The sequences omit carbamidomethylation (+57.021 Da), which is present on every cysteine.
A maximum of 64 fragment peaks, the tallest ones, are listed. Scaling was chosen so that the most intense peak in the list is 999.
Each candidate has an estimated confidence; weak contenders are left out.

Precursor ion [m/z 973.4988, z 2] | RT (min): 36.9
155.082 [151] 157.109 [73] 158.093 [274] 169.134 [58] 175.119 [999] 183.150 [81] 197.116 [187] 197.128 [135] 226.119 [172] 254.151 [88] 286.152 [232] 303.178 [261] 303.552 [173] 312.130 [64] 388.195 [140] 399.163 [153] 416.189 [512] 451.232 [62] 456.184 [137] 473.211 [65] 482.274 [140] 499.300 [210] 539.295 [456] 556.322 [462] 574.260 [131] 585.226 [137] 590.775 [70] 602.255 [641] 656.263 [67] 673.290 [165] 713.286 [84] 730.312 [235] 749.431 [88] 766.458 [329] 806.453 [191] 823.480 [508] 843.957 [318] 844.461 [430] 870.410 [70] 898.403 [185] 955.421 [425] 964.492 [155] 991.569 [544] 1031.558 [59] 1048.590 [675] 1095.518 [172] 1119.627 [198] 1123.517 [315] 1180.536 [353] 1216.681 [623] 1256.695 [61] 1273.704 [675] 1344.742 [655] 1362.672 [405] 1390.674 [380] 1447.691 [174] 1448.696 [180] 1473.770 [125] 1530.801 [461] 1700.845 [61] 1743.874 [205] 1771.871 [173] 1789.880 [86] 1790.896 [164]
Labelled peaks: 155.082: int GP | 157.109: y1-H2O | 158.093: y1-NH3 | 169.134: int PV-CO | 175.119: y1 | 197.128: int PV | 226.119: int AGP | 254.151: int GPV | 286.152: y3-NH3 | 303.178: y3 | 388.195: a4 | 399.163: b4-NH3 | 416.189: b4 | 451.232: int PAGPAG | 456.184: b5-NH3 | 473.211: b5 | 482.274: y5-NH3 | 499.300: y5 | 539.295: y6-NH3 | 556.322: y6 | 574.260: a6 | 585.226: b6-NH3 | 590.775: b14++ | 602.255: b6 | 656.263: b7-NH3 | 673.290: b7 | 713.286: b8-NH3 | 730.312: b8 | 749.431: y8-NH3 | 766.458: y8 | 806.453: y9-NH3 | 823.480: y9 | 843.957: y19++ | 844.461: y19++ iso1 | 870.410: a10 | 898.403: b10 | 955.421: b11 | 964.492: prec-H2O++ | 991.569: y11 | 1031.558: y12-NH3 | 1048.590: y12 | 1095.518: a13 | 1119.627: y13 | 1123.517: b13 | 1180.536: b14 | 1216.681: y14 | 1273.704: y15 | 1344.742: y16 | 1362.672: a16 | 1390.674: b16 | 1447.691: b17 | 1448.696: b17 iso1 | 1473.770: y17 | 1530.801: y18 | 1700.845: b20 | 1743.874: a21 | 1771.871: b21
Likeliest peptide: SGDRGEAGPAGPAGPIGPVGAR
How sure: very strong
Lower-ranked matches: none
Modified residues: none
Formula: C81H132N28O28
Precursor mass error: +3.3 ppm
Cleavages seen: 16 of 21
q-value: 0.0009
Source protein: Collagen type I alpha 1 chain (COL1A1, A0A9L0RB71)
Position in protein: 1054-1075
Observed mass: 1944.983 Da

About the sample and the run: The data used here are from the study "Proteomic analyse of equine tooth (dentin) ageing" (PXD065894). Species: Equus caballus. For digestion, trypsin was used. Data were collected on Q Exactive HF.